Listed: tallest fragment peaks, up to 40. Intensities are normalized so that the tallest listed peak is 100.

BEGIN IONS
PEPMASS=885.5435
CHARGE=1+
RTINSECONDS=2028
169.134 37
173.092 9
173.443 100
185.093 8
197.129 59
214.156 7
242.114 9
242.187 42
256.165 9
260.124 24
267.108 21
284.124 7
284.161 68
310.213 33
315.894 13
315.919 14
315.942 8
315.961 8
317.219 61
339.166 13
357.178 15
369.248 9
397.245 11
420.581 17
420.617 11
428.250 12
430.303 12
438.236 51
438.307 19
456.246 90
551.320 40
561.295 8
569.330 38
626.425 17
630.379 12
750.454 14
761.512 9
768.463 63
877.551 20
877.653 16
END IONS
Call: TASPVIKAV
Posterior probability: 99%
Chemical formula: C40H72N10O12 | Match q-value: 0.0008 | Organism: Homo sapiens
Ions assigned:
456.246 → b5
284.161 → int(SPV)
768.463 → b8
317.219 → y3
197.129 → int(PV)
438.236 → b5-H2O
242.187 → int(IK)
551.320 → b6-H2O
569.330 → b6
169.134 → int(PV-CO)
310.213 → int(PVI)
260.124 → b3
438.307 → int(PVIK)
626.425 → y6
357.178 → b4
750.454 → b8-H2O
339.166 → b4-H2O
430.303 → y4
428.250 → a5
397.245 → int(SPVI)
173.092 → b2
185.093 → int(SP)

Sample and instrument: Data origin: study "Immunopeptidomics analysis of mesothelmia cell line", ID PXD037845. Organism: Homo sapiens. HLA class I immunopeptidome of a patient-derived epithelioid mesothelioma cell line, explored to find candidate tumor antigens (cancer testis antigens, endogenous retrovirus-derived and modified peptides) for vaccines. HLA-I peptides were immunoprecipitated from one cell line and fractionated into 10 pooled RP-HPLC fractions, each analysed by LC-MS/MS. Proteolytic digestion was not part of the sample preparation. Analysis was carried out on Orbitrap Fusion.